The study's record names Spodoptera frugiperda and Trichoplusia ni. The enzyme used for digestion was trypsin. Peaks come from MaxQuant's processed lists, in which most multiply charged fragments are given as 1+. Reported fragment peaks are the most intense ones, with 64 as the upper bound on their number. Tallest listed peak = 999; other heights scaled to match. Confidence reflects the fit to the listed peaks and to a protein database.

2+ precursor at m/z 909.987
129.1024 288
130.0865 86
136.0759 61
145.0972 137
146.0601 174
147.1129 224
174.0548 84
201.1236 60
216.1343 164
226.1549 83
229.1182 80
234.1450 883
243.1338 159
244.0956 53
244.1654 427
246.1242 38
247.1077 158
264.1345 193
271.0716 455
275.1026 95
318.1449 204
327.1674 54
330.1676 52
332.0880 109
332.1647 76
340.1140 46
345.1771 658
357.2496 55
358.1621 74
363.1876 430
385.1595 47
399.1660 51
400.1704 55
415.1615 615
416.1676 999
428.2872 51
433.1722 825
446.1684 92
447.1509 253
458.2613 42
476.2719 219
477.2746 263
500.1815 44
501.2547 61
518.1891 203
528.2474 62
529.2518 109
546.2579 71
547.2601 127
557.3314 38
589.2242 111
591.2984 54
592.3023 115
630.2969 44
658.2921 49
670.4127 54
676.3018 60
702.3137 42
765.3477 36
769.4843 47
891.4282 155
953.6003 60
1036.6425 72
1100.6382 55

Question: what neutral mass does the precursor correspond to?
1817.959 Da, the result of (m/z minus 1.00728) times 2.

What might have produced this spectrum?
QYGDAAIM(ox)ALVLEALPK, confident

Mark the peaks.
ion	m/z
y_1+ +K	147.1129
y_2+ +P	244.1654
y_3+ +L	357.2496
y_4+ +A	428.2872
y_5+ +E	557.3314
y_6+ +L	670.4127
y_7+ +V	769.4843
y_9+ +AL	953.6003
y_10+ +M(ox)	1100.6382
y_1-H2O+	129.1024
y_1-NH3+	130.0865
y_2-H2O+	226.1549
y_10-CH4SO+	1036.6425
b_2-NH3+	275.1026
b_4-H2O+	446.1684
b_4-NH3+	447.1509
b_5-NH3+	518.1891
b_6-NH3+	589.2242
b_7-NH3+	702.3137
a_2+	264.1345
immonium Y	136.0759

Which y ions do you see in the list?
y1, y2, y3, y4, y5, y6, y7, y9 and y10.

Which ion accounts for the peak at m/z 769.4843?
mz=769.4843; ion=y_7+; description=the last 7 residues (VLEALPK), charge 1+